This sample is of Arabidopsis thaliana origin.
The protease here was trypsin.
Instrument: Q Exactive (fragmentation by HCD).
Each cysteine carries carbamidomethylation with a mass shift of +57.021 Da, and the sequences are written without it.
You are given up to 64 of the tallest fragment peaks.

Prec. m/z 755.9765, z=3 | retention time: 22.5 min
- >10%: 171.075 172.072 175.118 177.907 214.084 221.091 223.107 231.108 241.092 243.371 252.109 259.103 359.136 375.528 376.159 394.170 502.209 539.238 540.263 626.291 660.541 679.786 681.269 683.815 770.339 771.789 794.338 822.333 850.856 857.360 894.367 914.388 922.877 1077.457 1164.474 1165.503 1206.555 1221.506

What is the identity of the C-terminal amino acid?
Arginine (R).

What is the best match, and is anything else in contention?
GGGSYGSGGGGGGHGSYGSGSSSGGYR
Assignment confidence: 99%

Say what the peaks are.
b3 172.072
y1 175.118
internal-YG 221.091
a4 231.108
b4-H2O 241.092
internal-GGH 252.109
b4 259.103
y11^2+ 539.238
y6 626.291
y14^2+ 679.786
y8 770.339
y19^2+ 822.333
y20^2+ 850.856
y9 857.360
y21^2+ 894.367
y10 914.388
y22^2+ 922.877
y11 1077.457
y12 1164.474
y13 1221.506